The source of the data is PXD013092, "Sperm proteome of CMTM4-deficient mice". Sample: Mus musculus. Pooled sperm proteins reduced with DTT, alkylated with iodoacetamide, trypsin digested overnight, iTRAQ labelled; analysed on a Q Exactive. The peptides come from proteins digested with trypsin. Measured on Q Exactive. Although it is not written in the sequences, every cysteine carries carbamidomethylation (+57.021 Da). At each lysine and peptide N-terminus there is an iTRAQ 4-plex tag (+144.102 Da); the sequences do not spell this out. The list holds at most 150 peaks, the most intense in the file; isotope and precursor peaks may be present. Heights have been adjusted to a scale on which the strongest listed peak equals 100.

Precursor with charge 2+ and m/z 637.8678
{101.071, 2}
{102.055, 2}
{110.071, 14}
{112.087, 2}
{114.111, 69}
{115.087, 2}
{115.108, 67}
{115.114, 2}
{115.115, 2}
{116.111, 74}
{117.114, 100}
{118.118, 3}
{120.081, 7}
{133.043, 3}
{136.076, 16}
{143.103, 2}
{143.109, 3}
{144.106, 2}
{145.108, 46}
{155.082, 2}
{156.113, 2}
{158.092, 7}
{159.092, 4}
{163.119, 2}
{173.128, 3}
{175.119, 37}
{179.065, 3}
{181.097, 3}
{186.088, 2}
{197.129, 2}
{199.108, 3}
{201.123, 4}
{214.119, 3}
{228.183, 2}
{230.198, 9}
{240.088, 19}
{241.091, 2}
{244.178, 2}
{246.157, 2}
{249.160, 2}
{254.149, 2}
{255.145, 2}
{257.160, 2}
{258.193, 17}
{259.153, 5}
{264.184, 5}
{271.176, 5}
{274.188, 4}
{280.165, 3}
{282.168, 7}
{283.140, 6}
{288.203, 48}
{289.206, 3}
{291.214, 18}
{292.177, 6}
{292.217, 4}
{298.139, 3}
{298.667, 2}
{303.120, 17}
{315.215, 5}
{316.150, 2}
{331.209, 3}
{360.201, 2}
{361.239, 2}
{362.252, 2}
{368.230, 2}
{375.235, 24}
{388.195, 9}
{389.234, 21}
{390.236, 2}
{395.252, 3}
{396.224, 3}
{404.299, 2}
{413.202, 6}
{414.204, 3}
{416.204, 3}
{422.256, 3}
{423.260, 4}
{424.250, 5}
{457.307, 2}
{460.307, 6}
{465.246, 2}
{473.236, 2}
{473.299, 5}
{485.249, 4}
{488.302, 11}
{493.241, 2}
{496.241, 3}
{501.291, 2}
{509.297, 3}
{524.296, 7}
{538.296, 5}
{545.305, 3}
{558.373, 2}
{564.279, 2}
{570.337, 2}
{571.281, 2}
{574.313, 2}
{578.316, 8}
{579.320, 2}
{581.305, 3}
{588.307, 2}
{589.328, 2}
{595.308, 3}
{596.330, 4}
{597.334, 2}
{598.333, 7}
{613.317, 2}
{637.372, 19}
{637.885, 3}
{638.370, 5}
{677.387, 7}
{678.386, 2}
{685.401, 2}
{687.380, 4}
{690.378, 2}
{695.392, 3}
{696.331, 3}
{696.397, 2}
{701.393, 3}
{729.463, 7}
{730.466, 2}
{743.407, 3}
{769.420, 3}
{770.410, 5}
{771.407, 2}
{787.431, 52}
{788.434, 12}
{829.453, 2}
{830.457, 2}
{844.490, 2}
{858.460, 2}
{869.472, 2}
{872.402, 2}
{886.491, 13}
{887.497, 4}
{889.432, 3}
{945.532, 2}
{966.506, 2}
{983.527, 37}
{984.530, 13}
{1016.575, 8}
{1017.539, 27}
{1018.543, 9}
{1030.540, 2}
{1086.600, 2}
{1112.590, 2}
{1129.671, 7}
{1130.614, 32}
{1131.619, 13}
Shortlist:
  IMVPTVDTVR, very high, 99%
PTMs: only the fixed ones; Formula: C53[13C]3H99N14[15N]O16S; Precursor mass error: +1.9 ppm; Bond coverage: 8 of 9; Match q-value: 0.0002; Protein match: Dynein axonemal heavy chain 2 (Dnah2, P0C6F1); Precursor neutral mass: 1273.721 Da; Order not shown by the fragments: V6-D7
Explained peaks:
117.114,reporter
116.111,reporter
114.111,reporter
115.108,reporter
787.431,y7
145.108,cleaved tag
175.119,y1
983.527,b8-18
1017.539,y9
375.235,y3
389.234,b2
258.193,b1
984.530,b8-18 iso1
886.491,y8
788.434,y7 iso1
488.302,b3
1018.543,y9 iso1
230.198,a1
158.092,y1-17
413.202,int PTVD
460.307,a3
770.410,y7-17
887.497,y8 iso1
274.188,y2
769.420,y7-18
118.118,reporter iso1
414.204,int PTVD iso1
298.139,int TVD-18
115.115,reporter
115.114,reporter
112.087,immonium R-17
869.472,y8-17
361.239,a2
316.150,int TVD
473.236,y4-17
771.407,y7-17 iso1
613.317,int PTVDTV
257.160,y2-17
589.328,y5
690.378,y6
390.236,b2 iso1